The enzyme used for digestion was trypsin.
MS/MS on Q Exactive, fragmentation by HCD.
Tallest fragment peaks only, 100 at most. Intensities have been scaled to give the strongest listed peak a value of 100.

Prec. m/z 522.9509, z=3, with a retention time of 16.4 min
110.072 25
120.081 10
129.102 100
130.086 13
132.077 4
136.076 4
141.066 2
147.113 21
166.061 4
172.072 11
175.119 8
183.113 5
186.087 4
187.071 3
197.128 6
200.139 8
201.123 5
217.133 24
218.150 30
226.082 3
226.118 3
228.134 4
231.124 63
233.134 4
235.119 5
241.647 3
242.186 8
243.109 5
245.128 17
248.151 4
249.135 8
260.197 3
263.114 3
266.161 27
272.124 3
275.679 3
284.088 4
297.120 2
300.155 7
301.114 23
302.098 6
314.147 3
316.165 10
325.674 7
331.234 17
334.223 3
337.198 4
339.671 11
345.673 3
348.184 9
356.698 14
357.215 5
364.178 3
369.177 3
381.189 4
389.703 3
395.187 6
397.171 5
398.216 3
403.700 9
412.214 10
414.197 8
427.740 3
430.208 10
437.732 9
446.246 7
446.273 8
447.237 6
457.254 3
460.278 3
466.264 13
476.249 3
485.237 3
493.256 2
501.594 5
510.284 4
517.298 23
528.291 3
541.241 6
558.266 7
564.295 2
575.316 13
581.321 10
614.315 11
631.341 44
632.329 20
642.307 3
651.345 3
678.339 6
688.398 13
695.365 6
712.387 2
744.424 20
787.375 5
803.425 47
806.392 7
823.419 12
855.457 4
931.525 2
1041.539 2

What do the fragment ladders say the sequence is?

Since the precursor at m/z 522.9509 has charge 3+, its neutral mass is 1565.831 Da.

The y ladder begins at 19.018 (water plus a proton) and is read from the C-terminus:
y1 147.113: +128.095 = K
y2 218.150: +71.037 = A
y3 331.234: +113.084 = L/I
y4 460.278: +129.044 = E
y5 517.298: +57.020 = G
y6 631.341: +114.043 = N
y7 744.424: +113.083 = L/I
Taking the last y ion from MH+ leaves 822.41 = residues not identified by this step

Beginning at a proton (1.007), read the b ions from the N-terminus:
b2 266.161: +265.154 = a mass that would fit H + K
b4 510.284: +244.123 = a mass that would fit F + P, or L/I + M
b5 581.321: +71.037 = A
b6 695.365: +114.044 = N
b7 823.419: +128.054 = Q

These steps get as far as (265.154 Da)(244.123 Da)ANQLNGELAK, leaving the gaps open. L is written for L/I.

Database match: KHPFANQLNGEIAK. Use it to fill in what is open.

The gap of 265.154 is KH, calculated 265.154.
The gap of 244.123 is PF, calculated 244.121.
Its calculated mass is 1565.831 Da, and the precursor gives 1565.831.

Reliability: 0.99
What each peak is: 147.113 y1 | 218.150 y2 | 331.234 y3 | 460.278 y4 | 517.298 y5 | 631.341 y6 | 744.424 y7 | 651.345 y12++ | 266.161 b2 | 510.284 b4 | 581.321 b5 | 695.365 b6 | 348.184 b6++ | 823.419 b7 | 412.214 b7++ | 129.102 y1-H2O | 130.086 y1-NH3 | 200.139 y2-H2O | 201.123 y2-NH3 | 614.315 y6-NH3 | 855.457 y8-NH3 | 427.740 y8-H2O++ | 248.151 b2-H2O | 249.135 b2-NH3 | 493.256 b4-NH3 | 564.295 b5-NH3 | 678.339 b6-NH3 | 339.671 b6-NH3++ | 806.392 b7-NH3 | 403.700 b7-NH3++ | 300.155 internal-GEI | 301.114 internal-NGE | 314.147 internal-ANQ | 316.165 internal-PFA | 414.197 internal-LNGE | 430.208 internal-PFAN | 558.266 internal-PFANQ | 110.072 imm(H) | 120.081 imm(F)